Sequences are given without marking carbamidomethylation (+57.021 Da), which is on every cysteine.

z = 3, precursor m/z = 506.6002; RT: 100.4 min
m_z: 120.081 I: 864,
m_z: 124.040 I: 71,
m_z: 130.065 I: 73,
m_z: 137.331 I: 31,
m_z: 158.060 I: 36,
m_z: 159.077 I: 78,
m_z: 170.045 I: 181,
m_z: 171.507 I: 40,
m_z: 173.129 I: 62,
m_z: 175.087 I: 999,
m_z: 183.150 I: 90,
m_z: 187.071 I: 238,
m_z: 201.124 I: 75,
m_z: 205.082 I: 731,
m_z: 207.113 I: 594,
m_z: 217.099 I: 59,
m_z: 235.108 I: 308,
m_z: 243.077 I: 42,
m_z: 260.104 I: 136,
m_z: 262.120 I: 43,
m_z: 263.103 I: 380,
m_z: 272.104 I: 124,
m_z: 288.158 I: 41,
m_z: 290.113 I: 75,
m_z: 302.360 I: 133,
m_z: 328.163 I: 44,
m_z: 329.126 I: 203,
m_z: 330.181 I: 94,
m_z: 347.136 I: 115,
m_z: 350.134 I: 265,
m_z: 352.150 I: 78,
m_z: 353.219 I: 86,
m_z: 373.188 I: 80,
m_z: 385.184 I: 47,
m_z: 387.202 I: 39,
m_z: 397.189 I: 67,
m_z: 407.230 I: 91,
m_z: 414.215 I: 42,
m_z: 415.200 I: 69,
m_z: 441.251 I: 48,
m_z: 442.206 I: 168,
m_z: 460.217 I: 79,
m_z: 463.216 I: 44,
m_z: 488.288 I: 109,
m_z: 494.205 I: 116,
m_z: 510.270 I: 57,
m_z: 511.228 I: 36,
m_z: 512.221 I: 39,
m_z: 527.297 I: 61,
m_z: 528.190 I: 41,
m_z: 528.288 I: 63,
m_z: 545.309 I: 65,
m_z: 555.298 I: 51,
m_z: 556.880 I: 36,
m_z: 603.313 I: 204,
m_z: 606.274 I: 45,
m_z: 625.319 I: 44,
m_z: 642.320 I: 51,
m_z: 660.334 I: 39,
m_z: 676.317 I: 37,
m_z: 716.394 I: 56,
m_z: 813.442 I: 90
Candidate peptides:
1) LTDFEVPIDALER - 90%
Formula: C68H108N16O23 | Monoisotopic mass: 1516.7773 Da | Precursor error: +1.0 ppm | Intensity explained: 17% | Backbone bonds with an ion: 5 of 12 | Taxon: Saccharomyces cerevisiae | Precursor neutral mass: 1516.779 Da | Order not shown by the fragments: L1-E5, A10-R13
Fragment annotation: 120.081 -> imm F | 407.230 -> y7²⁺ | 488.288 -> y4 | 603.313 -> y5 | 606.274 -> b5 | 716.394 -> y6 | 813.442 -> y7

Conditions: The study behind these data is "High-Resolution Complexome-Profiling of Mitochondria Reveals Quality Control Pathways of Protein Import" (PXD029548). This sample is of Saccharomyces cerevisiae origin. Experimental condition: material: isolated mitochondria; extract: digitonin-solubilised protein complexes, blue native gel slice; fraction: gel slice 113. The sample was digested using trypsin. The data come from Orbitrap Exploris 480.